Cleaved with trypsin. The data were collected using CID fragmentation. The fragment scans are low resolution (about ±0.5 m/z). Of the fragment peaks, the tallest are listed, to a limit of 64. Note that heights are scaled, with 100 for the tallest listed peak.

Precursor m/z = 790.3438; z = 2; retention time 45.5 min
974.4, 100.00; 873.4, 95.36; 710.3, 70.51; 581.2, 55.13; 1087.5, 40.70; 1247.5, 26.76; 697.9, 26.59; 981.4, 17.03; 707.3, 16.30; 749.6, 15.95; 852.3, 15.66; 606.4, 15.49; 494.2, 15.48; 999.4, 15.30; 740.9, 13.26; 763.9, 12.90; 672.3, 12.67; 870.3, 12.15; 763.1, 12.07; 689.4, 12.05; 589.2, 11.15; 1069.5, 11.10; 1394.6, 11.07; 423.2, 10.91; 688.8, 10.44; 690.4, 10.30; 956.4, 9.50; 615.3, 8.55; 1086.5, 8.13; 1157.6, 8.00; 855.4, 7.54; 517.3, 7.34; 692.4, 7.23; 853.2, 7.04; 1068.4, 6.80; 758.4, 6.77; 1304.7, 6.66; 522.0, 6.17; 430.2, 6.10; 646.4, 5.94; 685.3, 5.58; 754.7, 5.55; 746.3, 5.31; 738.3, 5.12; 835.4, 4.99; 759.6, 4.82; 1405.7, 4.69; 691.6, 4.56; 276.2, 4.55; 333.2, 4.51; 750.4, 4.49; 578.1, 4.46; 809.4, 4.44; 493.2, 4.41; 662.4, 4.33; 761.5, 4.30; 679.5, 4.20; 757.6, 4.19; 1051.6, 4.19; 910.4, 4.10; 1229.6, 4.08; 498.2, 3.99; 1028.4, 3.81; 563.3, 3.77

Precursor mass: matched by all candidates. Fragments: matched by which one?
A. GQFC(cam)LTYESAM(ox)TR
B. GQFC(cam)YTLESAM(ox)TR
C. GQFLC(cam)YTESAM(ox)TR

Answer: A
Matching b and y ions: 22 for A, 19 for B and 18 for C.

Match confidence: confident
Fragment assignments: 974.4 is y8, 873.4 is y7, 710.3 is y6, 581.2 is y5, 1087.5 is y9, 1247.5 is y10, 697.9 is y11^2, 981.4 is b8-H2O, 707.3 is b6, 852.3 is b7-H2O, 606.4 is b5, 494.2 is y4, 999.4 is b8, 870.3 is b7, 589.2 is b5-NH3, 1069.5 is b9-NH3 or y9-H2O, 1394.6 is y11, 423.2 is y3, 688.8 is y11-H2O^2, 956.4 is y8-H2O, 615.3 is y10-H2O^2, 1086.5 is b9, 1157.6 is b10, 855.4 is y7-H2O, 692.4 is y6-H2O, 1068.4 is b9-H2O, 1304.7 is b11, 276.2 is y2, 333.2 is b3, 493.2 is b4, 1229.6 is y10-H2O